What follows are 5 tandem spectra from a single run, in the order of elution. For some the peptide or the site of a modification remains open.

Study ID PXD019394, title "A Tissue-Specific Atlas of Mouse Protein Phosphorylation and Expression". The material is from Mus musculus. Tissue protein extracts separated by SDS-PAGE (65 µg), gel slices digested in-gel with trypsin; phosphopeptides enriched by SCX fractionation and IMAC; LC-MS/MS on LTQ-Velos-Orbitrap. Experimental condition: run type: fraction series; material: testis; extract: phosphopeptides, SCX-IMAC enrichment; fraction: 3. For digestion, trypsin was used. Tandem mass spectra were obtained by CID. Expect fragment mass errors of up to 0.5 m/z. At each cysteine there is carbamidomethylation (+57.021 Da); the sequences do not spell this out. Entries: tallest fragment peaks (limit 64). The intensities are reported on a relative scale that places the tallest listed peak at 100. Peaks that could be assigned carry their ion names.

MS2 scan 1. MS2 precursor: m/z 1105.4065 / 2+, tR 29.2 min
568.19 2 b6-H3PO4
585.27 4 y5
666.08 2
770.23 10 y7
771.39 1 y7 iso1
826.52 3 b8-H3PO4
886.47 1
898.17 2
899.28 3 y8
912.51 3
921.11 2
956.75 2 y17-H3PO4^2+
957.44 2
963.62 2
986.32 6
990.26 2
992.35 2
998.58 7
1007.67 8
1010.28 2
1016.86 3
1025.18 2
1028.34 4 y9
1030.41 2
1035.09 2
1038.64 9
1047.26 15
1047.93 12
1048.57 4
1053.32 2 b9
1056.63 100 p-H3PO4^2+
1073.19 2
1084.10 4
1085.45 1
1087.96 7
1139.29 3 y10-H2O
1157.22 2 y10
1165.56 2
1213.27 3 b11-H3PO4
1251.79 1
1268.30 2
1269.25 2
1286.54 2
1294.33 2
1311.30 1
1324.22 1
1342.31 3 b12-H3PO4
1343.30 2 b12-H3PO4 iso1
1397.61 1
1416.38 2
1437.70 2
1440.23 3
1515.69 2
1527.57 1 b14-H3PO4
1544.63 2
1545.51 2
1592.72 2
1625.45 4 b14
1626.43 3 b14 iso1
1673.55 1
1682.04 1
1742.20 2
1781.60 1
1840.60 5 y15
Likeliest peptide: AQAVS(+79.97)EEEEEEEGQSSS(+79.97)PK [uncertain]; or AQAVS(+79.97)EEEEEEEGQSS(+79.97)SPK [outside chance]; or AQAVS(+79.97)EEEEEEEGQS(+79.97)SSPK [outside chance]
The doubt is over which residue is modified.
Protein's organism: Mus musculus
Measured neutral mass: 2208.798 Da

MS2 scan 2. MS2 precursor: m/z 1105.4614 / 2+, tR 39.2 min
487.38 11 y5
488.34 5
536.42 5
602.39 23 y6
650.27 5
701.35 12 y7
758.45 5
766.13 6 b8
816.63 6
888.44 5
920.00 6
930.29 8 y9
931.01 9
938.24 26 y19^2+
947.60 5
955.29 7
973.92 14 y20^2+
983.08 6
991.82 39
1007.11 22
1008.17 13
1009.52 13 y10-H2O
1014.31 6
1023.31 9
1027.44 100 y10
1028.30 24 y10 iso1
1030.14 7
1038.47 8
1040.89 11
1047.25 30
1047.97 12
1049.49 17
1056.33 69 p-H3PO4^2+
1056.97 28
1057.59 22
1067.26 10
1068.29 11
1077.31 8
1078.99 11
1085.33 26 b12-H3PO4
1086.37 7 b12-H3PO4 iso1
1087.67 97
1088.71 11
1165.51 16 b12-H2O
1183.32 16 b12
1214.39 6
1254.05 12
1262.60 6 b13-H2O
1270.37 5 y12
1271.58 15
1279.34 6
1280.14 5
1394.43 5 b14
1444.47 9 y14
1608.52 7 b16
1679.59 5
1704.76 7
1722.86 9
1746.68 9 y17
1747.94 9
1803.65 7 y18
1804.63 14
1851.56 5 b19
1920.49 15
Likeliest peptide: S(+79.97)PAAGSSQSSGWPNDVDAGSPR [probable]
Monoisotopic mass: 2208.9073 Da
Matched intensity: 44%
Bonds covered: 13 of 21
Measured neutral mass: 2208.908 Da

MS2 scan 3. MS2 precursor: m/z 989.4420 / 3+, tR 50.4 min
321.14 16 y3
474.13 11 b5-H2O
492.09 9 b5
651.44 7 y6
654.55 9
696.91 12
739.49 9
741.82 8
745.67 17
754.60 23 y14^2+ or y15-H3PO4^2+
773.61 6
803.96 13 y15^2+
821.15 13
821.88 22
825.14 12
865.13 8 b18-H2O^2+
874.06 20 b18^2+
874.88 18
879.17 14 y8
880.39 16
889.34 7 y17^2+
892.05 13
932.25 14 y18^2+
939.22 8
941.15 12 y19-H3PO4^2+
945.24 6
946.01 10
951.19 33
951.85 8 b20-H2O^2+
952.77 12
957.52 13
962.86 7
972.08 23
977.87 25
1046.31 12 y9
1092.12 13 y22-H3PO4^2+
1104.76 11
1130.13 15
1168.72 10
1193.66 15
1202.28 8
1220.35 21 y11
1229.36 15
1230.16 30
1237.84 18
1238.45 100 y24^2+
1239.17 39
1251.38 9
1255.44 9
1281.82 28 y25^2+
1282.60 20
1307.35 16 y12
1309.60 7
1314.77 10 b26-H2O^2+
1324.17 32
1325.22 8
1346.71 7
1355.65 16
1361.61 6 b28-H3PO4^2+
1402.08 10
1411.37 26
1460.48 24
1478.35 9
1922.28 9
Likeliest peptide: ASVFSPPSSQDSGLVSLSSSS(+79.97)PMSNESSK [favoured]; or ASVFSPPSSQDSGLVSLSS(+79.97)SSPMSNESSK [outside chance]; or ASVFSPPSSQDSGLVSLSSS(+79.97)SPMSNESSK [outside chance]
The doubt is over which residue is modified.
Protein's organism: Mus musculus
Measured neutral mass: 2965.304 Da

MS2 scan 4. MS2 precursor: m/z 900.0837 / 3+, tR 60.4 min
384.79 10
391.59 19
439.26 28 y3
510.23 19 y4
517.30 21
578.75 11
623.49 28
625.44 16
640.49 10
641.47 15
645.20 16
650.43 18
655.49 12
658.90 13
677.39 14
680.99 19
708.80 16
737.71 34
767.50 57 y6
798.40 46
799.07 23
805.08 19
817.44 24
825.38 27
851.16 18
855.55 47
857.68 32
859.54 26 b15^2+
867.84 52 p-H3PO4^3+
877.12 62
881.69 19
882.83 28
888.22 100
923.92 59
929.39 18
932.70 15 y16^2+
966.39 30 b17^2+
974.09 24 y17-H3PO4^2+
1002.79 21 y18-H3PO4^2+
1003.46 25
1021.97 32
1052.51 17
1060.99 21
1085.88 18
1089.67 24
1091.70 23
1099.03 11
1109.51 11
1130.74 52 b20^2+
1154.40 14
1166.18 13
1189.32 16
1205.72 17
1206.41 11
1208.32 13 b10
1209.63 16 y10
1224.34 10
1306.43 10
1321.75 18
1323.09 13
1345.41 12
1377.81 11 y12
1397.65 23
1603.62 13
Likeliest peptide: TSTFCGT(+79.97)PEFLAPEVLTQEAYTR [uncertain]; or TS(+79.97)TFCGTPEFLAPEVLTQEAYTR [outside chance]; or TST(+79.97)FCGTPEFLAPEVLTQEAYTR [outside chance]; or T(+79.97)STFCGTPEFLAPEVLTQEAYTR [outside chance]
The doubt is over which residue is modified.
Protein's organism: Mus musculus
Measured neutral mass: 2697.229 Da

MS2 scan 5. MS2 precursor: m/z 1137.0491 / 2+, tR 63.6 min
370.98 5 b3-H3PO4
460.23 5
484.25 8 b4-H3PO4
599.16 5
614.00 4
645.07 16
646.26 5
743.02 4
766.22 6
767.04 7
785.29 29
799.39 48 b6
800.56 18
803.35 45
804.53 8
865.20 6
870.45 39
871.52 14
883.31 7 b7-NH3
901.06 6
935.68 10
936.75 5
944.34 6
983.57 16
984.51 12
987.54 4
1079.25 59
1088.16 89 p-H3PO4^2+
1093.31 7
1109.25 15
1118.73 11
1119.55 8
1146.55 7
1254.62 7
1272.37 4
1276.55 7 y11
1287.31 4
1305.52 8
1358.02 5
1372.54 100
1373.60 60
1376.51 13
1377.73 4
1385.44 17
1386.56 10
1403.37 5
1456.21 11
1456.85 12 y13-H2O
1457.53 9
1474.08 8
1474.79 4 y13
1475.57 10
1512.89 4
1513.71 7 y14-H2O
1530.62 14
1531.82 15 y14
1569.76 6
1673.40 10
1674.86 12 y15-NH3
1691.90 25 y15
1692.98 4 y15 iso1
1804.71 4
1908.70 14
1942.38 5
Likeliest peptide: T(+79.97)WTLCGTPEYLAPEVIQSK [uncertain]; or T(+79.97)WTLCGTPEYLAPEIILSK as its M+1 isotope [outside chance]; or TWT(+79.97)LCGTPEYLAPEVIQSK [outside chance]
Measured neutral mass: 2272.084 Da